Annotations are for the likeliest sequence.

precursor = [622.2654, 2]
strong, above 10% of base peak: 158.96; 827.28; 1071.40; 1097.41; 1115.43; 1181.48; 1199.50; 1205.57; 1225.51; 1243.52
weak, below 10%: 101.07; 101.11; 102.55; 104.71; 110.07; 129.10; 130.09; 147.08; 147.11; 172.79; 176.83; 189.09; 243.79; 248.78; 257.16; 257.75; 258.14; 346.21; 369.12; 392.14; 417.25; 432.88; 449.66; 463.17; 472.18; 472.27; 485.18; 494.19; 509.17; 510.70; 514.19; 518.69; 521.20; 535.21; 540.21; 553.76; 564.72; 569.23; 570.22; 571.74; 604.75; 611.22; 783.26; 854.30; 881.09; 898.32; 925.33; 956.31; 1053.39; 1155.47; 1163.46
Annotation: 147.11 (y1 +K), 346.21 (y3 +AQ), 417.25 (y4 +A), 570.22 (y5 +D(ca)), 571.74 (y11++), 189.09 (b2 +TS), 827.28 (b8), 898.32 (b9 +A), 1097.41 (b11 +AQ), 129.10 (y1-H2O), 130.09 (y1-NH3), 257.16 (y2-H2O), 258.14 (y2-NH3), 1243.52 (prec), 101.07 (Imm-Q), 101.11 (Imm-K)
Proposed peptide: TSAQNATDAAQK + a calcium ion in place of two protons (+37.947 Da) (site open)
Reliability: 40%
Also possible: something else, 60%

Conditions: The analysed material came from Nitrososphaera viennensis EN76. Conditions of this sample: strain: EN76; material: membrane fraction; medium: freshwater medium with ammonium chloride and pyruvate; setting: continuous bioreactor culture; extract: n-dodecyl-beta-D-maltoside solubilised membrane proteins, gel bands. Protein digestion was performed with trypsin. Spectrometer: Q Exactive HF. Fragment m/z values are singly charged equivalents where a charge could be assigned, and as recorded otherwise.